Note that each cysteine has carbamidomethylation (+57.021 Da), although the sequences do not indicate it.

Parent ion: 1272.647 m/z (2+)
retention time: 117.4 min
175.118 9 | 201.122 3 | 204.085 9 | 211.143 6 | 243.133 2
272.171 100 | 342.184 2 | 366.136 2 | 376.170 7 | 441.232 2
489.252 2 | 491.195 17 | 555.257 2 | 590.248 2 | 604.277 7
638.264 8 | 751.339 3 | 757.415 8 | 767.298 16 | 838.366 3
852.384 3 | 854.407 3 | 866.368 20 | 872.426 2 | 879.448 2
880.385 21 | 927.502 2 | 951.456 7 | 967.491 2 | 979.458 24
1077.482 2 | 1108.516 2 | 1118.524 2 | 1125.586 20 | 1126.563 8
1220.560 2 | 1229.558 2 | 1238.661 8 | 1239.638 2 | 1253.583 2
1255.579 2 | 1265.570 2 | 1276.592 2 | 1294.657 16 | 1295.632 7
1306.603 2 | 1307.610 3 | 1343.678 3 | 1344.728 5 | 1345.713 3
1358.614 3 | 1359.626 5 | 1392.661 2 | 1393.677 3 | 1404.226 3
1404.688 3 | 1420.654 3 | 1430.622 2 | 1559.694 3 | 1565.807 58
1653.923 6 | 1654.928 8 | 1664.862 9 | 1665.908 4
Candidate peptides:
#1 IPMFDFEVPTELPGVDSGILDPR	90%
Theoretical neutral mass: 2543.2618 Da | Explained intensity: 68% | Precursor neutral mass: 2543.279 Da
Peak assignments: 175.118 y1 | 211.143 b2 | 243.133 int EL | 272.171 y2 | 342.184 b3 | 376.170 int PMF | 441.232 int PTEL | 489.252 b4 | 491.195 int PMFD | 604.277 b5 | 638.264 int PMFDF | 751.339 b6 | 757.415 y7 | 767.298 int PMFDFE | 880.385 b7 | 951.456 a8 | 979.458 b8 | 1125.586 y11 | 1238.661 y12 | 1306.603 b11 | 1307.610 b11 13C | 1565.807 y15 | 1664.862 y16

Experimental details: Cleavage enzyme: trypsin.